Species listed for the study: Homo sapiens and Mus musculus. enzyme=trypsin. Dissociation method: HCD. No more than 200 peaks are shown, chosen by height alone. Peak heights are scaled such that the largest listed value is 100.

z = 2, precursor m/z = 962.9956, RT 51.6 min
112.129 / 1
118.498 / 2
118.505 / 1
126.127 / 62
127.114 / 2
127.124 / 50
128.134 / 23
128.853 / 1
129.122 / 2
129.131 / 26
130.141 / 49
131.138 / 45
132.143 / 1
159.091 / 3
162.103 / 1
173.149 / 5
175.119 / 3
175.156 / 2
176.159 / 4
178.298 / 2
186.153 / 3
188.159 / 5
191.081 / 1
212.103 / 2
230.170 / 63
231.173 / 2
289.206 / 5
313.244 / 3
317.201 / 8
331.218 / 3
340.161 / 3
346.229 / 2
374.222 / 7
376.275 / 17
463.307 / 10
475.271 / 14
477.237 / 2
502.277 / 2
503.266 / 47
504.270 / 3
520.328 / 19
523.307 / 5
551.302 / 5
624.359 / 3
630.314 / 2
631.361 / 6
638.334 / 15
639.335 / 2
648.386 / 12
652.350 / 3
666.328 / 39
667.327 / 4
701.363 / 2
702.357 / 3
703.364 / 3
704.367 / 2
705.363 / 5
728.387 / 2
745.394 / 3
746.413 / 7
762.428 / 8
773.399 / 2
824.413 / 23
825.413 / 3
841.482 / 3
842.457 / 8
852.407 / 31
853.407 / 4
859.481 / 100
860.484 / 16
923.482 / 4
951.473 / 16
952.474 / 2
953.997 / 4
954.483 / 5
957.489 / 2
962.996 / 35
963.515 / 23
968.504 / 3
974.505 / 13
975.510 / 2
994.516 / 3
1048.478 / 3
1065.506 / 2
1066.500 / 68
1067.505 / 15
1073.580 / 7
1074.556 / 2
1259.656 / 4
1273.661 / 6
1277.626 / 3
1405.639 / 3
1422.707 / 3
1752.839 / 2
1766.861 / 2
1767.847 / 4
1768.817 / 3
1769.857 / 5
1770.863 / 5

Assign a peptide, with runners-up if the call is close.
[+229.1629]-SGEYWVDPNQGSK[+229.1629] (confidence 99%)

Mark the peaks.
y6: 859.48
b7: 1066.50
intact tag: 230.17
reporter ion: 126.13
reporter ion: 127.12
reporter ion: 130.14
b3: 503.27
reporter ion: 131.14
b4: 666.33
precursor 2+: 963.00
b5: 852.41
reporter ion: 129.13
a5: 824.41
reporter ion: 128.13
y3: 520.33
y1: 376.28
b6: 951.47
y6 M+1: 860.48
b7 M+1: 1067.51
a4: 638.33
a3: 475.27
y7: 974.51
y4: 648.39
y2: 463.31
b1: 317.20
y5: 762.43
y6-NH3: 842.46
b2: 374.22
y8: 1073.58
y4-NH3: 631.36
a1: 289.21
precursor-NH3 2+: 954.48
b4 M+1: 667.33
b5 M+1: 853.41
a6: 923.48
y9: 1259.66
Imm-W: 159.09
b3 M+1: 504.27
internal-PNQ: 340.16
y10: 1422.71
a5 M+1: 825.41
y7-NH3: 957.49
internal-PN: 212.10
b6 M+1: 952.47
y7 M+1: 975.51
intact tag M+1: 231.17
a2: 346.23
a4 M+1: 639.34
reporter ion M+1: 132.14

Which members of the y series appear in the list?
y1, y2, y3, y4, y5, y6, y7, y8, y9 and y10.

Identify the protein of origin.
Fibrillar collagen NC1 domain-containing protein (Col3a1, Q3TW25, Mus musculus), residues 190 to 202.